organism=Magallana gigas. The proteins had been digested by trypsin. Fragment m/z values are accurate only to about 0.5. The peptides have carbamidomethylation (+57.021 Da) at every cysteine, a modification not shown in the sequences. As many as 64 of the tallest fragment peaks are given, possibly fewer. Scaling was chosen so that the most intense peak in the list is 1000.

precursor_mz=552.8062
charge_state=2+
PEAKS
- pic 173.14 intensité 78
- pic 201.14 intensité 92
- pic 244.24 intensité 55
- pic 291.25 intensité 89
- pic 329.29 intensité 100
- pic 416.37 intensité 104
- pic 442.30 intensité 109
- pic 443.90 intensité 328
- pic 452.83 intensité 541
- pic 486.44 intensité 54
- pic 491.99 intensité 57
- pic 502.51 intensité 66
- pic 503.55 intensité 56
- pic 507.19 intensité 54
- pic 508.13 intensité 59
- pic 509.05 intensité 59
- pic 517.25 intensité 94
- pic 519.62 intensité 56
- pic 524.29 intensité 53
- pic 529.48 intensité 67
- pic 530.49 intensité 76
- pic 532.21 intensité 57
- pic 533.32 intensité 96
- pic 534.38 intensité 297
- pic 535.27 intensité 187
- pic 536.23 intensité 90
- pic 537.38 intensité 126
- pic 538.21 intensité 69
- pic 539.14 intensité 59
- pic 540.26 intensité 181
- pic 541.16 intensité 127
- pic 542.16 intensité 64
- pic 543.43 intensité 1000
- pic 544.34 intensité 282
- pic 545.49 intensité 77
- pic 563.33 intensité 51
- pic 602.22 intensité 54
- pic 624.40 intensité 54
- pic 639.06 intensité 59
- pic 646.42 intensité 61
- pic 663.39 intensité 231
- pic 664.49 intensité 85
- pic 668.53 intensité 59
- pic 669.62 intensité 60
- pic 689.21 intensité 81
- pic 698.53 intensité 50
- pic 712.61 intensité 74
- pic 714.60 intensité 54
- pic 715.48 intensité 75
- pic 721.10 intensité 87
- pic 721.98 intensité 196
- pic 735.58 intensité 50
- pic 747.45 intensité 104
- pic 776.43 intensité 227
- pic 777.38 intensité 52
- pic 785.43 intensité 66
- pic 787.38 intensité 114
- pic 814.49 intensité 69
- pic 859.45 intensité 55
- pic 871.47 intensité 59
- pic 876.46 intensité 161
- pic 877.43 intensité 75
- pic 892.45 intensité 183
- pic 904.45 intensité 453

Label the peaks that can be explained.
291.25 y3+, 663.39 y6+, 776.43 y7+, 904.45 y8+, 452.83 y8++, 201.14 b2+, 329.29 b3+, 442.30 b4+, 715.48 b6+, 814.49 b7+, 871.47 b8+, 532.21 y5-H2O+, 533.32 y5-NH3+, 646.42 y6-NH3+, 443.90 y8-H2O++, 537.38 b5-H2O+, 173.14 a2+, 543.43 precursor-H2O++, 664.49 y6+ isotope, 777.38 y7+ isotope

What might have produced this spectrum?
#1 TVQLLCVGSK 0.99

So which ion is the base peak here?
At m/z 543.43: precursor-H2O++, corresponding to the whole peptide after loss of water.

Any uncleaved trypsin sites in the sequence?
Missed sites: 0.

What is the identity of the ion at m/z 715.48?
What appears at m/z 715.48 is b6+, namely the first 6 residues (TVQLLC), charge 1+.